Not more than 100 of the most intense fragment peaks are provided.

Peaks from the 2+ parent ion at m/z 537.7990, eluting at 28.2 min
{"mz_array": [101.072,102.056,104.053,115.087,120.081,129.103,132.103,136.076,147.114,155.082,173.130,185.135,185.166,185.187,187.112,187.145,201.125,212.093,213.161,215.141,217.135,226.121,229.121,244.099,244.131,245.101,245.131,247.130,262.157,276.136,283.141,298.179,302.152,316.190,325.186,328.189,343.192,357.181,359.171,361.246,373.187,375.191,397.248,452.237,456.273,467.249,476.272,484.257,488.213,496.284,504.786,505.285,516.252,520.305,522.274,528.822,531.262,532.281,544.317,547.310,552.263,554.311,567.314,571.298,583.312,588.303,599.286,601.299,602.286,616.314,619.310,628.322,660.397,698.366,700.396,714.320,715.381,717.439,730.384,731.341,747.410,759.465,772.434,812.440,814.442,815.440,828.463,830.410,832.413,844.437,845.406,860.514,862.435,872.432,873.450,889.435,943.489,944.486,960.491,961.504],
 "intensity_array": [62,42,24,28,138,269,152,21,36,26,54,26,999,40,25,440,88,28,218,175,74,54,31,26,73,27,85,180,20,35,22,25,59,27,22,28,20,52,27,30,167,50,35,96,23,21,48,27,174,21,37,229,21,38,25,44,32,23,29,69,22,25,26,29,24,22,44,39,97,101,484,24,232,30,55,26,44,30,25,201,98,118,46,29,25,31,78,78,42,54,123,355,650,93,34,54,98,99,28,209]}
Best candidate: LVDKPFQDL
P(correct): 99%
Calculated monoisotopic mass: 1073.5757 Da | Error: +7.2 ppm | Measured neutral mass: 1073.583 Da | Specificity: one end was not made by the enzyme | Stretches of unproven order: P5-F6
Marked peaks:
immonium Q: 101.072
immonium F: 120.081
y1: 132.103
a2: 185.166
b2: 213.161
int(PF-CO): 217.135
y2-H2O: 229.121
int(DK): 244.131
int(PF): 245.131
y2: 247.130
int(FQ): 276.136
b3: 328.189
y3-H2O: 357.181
int(PFQ): 373.187
y3: 375.191
int(PFQD): 488.213
y5-H2O: 601.299
y5-NH3: 602.286
y5: 619.310
b6: 700.396
y6-NH3: 730.384
y6: 747.410
b7: 828.463
y7-H2O: 844.437
y7-NH3: 845.406
y7: 862.435
b8: 943.489
y8-NH3: 944.486
y8: 961.504

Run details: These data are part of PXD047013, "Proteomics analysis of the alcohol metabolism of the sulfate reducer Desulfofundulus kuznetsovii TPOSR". Sample organism: Desulfofundulus sp. TPOSR. Experimental condition: strain: TPOSR (DSM 110707); genome: GCF_011393055.1; material: cells; treatment: methanol (20 mM) as electron donor; time: mid-exponential phase. Digestion was done with trypsin. Instrument: Orbitrap Exploris 480; fragmentation: HCD.